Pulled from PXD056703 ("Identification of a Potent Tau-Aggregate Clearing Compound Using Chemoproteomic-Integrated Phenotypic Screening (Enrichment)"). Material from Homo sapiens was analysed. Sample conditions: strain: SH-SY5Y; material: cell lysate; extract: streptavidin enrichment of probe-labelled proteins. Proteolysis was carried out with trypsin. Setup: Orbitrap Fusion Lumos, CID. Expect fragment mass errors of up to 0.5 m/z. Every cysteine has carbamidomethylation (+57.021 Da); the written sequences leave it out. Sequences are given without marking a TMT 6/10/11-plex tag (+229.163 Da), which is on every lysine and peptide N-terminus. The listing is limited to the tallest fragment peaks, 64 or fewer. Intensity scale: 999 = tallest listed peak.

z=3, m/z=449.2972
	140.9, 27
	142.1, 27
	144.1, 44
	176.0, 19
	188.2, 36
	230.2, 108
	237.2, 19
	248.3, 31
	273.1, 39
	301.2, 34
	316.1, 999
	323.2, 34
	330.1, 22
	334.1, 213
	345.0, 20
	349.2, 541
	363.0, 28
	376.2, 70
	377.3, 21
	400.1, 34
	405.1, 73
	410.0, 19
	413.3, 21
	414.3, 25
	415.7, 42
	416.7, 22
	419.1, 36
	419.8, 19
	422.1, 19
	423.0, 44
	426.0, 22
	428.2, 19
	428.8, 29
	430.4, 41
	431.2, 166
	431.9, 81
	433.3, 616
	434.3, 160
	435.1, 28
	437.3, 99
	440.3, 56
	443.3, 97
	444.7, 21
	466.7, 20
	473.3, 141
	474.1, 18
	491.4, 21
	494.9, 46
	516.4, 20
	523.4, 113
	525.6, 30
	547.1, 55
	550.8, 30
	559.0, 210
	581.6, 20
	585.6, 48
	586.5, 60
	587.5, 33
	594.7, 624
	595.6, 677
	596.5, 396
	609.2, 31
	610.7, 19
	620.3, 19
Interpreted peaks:
ion	m/z
y1	376.2
y1 isotope	377.3
b5 2+	437.3
p-H2O 3+	443.3
y2	473.3
Best match: KGTGAPK [favoured] or AGGTKPK [outside chance]
The fragments do not clearly separate these candidates.